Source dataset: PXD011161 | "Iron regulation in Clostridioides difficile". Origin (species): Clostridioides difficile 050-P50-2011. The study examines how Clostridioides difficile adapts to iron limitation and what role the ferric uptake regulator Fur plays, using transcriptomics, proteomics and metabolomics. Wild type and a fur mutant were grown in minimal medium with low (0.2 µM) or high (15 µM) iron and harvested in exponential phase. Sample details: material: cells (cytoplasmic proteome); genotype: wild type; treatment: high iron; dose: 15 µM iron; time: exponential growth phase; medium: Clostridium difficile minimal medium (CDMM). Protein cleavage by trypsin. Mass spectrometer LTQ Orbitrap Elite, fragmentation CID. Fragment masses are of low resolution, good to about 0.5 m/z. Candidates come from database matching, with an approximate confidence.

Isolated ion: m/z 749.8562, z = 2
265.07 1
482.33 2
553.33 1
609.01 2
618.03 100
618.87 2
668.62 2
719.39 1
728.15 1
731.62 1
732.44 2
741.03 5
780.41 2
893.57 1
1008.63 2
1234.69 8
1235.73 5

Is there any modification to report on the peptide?
No modifications to list.

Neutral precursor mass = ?
It comes to 1497.698 Da, via (m/z − 1.00728) × 2.

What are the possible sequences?
YTPEDLNLAYDGK (firm)

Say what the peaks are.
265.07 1 ?
482.33 2 y4
553.33 1 y5
609.01 2 ?
618.03 100 y11^2
618.87 2 ?
668.62 2 ?
719.39 1 b6
728.15 1 ?
731.62 1 ?
732.44 2 ?
741.03 5 prec-H2O^2
780.41 2 ?
893.57 1 ?
1008.63 2 y9
1234.69 8 y11
1235.73 5 y11 iso1

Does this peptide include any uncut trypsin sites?
It has none.